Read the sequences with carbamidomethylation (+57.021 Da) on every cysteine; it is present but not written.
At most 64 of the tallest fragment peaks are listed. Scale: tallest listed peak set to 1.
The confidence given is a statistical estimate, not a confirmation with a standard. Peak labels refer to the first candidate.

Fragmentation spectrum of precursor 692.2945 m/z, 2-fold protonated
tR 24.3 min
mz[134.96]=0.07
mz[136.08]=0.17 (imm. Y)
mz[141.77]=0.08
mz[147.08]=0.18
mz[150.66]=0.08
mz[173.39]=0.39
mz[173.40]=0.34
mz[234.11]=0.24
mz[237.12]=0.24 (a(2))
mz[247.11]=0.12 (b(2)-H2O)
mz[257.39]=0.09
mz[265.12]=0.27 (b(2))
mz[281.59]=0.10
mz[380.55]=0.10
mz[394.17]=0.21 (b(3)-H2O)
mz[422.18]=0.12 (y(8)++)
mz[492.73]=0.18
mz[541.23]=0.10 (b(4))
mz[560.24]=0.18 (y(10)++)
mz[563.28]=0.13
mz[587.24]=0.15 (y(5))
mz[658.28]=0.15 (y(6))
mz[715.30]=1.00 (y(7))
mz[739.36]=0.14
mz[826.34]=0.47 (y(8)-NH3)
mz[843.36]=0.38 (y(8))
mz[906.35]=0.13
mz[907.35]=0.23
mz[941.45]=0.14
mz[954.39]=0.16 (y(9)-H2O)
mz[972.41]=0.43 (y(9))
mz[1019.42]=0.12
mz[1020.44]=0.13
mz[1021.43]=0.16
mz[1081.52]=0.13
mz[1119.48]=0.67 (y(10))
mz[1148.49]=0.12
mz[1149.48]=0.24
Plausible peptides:
1. YTFEQGANESTH | 99%
PTMs: none
Formula: C59H82N16O23
Theoretical neutral mass: 1382.5739 Da
Precursor mass error: +0.4 ppm
Intensity explained: 58%
Backbone bonds with an ion: 6 of 11
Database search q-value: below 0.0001
Source protein: Polyketide cyclase / dehydrase and lipid transport (FEAC_02840, A0A0D8FYV1)
Location: 94-105
Neutral mass: 1382.574 Da
Specificity: one end was not made by the enzyme
Residues the ladder does not order: Y1-T2, N8-H12

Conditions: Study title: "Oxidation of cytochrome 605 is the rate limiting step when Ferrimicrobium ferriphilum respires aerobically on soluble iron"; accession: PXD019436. Taxon: Ferrimicrobium acidiphilum DSM 19497. Recorded for this sample: run type: fraction series; strain: DSM 19497; material: cells; fraction: basic reverse phase fraction 03. Enzyme: trypsin. Spectra were acquired by HCD fragmentation; the instrument was Orbitrap Fusion.